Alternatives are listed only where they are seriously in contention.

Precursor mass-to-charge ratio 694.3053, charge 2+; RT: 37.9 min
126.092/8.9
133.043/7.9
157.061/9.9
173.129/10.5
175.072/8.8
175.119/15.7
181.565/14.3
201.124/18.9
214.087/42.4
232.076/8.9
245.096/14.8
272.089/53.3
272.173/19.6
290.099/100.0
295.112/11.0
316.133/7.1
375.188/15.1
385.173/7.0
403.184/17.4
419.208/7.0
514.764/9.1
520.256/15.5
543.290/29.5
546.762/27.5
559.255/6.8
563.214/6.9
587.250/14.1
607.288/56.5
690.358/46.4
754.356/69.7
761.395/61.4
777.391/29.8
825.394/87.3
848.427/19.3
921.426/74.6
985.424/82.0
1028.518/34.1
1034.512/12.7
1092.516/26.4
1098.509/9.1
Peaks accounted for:
- 175.119: y1 +R
- 272.173: y2 +P
- 419.208: y3 +M[+15.9949]
- 520.256: y4 +T
- 607.288: y5 +S
- 754.356: y6 +F
- 825.394: y7 +A
- 985.424: y8 +C[+57.0215]
- 1098.509: y9 +L
- 175.072: b2 +SS
- 290.099: b3 +D
- 403.184: b4 +L
- 563.214: b5 +C[+57.0215]
- 543.290: y5-CH4SO
- 690.358: y6-CH4SO
- 761.395: y7-CH4SO
- 921.426: y8-CH4SO
- 1034.512: y9-CH4SO
- 157.061: b2-H2O
- 272.089: b3-H2O
- 385.173: b4-H2O
- 375.188: a4
- 232.076: internal C[+57.0215]A
- 245.096: internal M[+15.9949]P
- 133.043: imm C(cam)
Best match: SSDLC[+57.0215]AFSTM[+15.9949]PR
Est. probability: 99%
Lower-ranked matches: -
Formula: C56H90N16O21S2 | Calculated mass: 1386.5908 Da | Precursor error: +3.8 ppm | Share of listed intensity explained: 75% | Bond coverage: 10 of 11 | Precursor neutral mass: 1386.596 Da | Residues whose order the peaks leave open: none

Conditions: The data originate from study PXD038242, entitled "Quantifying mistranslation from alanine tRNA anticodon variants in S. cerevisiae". Derived from Saccharomyces cerevisiae. The proteins underwent trypsin digestion. Peptides were fragmented with HCD and the spectra were recorded on Orbitrap Eclipse.